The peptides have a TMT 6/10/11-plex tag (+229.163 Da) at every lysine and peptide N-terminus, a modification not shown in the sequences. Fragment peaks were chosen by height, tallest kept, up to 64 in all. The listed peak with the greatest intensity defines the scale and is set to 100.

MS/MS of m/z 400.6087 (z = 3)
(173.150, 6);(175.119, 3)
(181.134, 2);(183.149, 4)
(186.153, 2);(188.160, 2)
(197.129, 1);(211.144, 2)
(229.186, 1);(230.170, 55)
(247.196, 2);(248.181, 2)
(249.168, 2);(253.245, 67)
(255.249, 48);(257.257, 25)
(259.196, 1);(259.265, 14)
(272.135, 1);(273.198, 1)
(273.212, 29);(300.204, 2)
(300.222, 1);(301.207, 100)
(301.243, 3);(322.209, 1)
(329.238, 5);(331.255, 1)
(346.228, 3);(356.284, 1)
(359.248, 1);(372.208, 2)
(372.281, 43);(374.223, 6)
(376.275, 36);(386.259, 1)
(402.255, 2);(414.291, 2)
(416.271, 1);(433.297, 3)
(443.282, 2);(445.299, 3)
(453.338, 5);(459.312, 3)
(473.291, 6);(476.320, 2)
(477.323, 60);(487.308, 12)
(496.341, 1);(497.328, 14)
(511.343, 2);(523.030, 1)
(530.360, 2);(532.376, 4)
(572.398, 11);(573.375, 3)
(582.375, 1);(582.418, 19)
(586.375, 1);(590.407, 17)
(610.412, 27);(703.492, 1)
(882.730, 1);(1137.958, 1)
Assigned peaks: [(376.275, "y1+ +K"), (477.323, "y2+ +T"), (590.407, "y3+ +L"), (703.492, "y4+ +L"), (301.207, "b1+ +A"), (497.328, "b3+ +VP"), (610.412, "b4+ +L"), (359.248, "y1-NH3+"), (459.312, "y2-H2O+"), (572.398, "y3-H2O+"), (573.375, "y3-NH3+"), (273.212, "a1+"), (372.281, "a2+"), (582.418, "a4+"), (183.149, "internal PL-CO"), (197.129, "internal VP"), (211.144, "internal PL"), (230.170, "tag ion")]
Suggested sequence: AVPLLTK [almost certain, 98%]
PTMs: only the fixed ones; Formula: C51[13C]8H104N10[15N]2O13; Precursor mass error: -1.0 ppm; Explained intensity: 62%; Backbone bonds with an ion: 5 of 6; Precursor neutral mass: 1198.804 Da

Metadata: The sample originates from Lathyrus oleraceus subsp. oleraceus. Experimental condition: material: seed protein isolate. The proteins were cleaved with trypsin. The experiment used Q Exactive as its mass spectrometer.